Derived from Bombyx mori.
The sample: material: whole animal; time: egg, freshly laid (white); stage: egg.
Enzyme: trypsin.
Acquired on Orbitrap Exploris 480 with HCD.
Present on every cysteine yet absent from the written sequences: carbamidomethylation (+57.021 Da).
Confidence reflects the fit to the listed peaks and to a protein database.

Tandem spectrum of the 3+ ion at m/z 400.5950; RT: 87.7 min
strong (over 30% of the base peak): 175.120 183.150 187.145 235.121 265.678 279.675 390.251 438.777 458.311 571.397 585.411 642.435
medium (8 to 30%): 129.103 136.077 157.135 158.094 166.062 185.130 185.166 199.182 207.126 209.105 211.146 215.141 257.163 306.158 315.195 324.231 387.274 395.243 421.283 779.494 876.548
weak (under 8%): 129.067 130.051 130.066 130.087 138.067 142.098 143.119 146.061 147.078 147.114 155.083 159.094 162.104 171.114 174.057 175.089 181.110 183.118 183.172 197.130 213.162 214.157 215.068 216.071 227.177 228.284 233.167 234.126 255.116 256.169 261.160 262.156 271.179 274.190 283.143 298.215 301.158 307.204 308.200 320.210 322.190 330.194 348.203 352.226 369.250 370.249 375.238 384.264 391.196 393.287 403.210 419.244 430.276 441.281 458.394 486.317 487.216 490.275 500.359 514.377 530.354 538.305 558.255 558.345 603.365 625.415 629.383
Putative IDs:
- PILPHAIALVR (prob. 99%)
Molecular formula: C57H98N16O12
Calculated monoisotopic mass: 1198.7550 Da
Precursor mass error: +6.8 ppm
Share of listed intensity explained: 72%
Bond coverage: 9 of 10
Measured neutral mass: 1198.763 Da
Residues the ladder does not order: P1-I2
Peak labels:
175.12: y1
274.19: y2
387.27: y3
458.31: y4
571.40: y5
642.44: y6
779.49: y7
390.25: y7++
876.55: y8
438.78: y8++
211.15: b2
324.23: b3
421.28: b4
558.35: b5
279.68: b5++
629.38: b6
315.20: b6++
158.09: y1-NH3
257.16: y2-NH3
370.25: y3-NH3
441.28: y4-NH3
183.15: a2
393.29: a4
157.14: internal AI-CO
181.11: internal HA-CO
185.13: internal AI
185.17: internal LV-CO
199.18: internal IL-CO
207.13: internal PH-CO
209.11: internal HA
213.16: internal LV
227.18: internal IL
235.12: internal PH
256.17: internal AIA
298.22: internal IAL
306.16: internal PHA
322.19: internal HAI
348.20: internal LPH
369.25: internal AIAL
419.24: internal LPHA
603.37: internal PHAIAL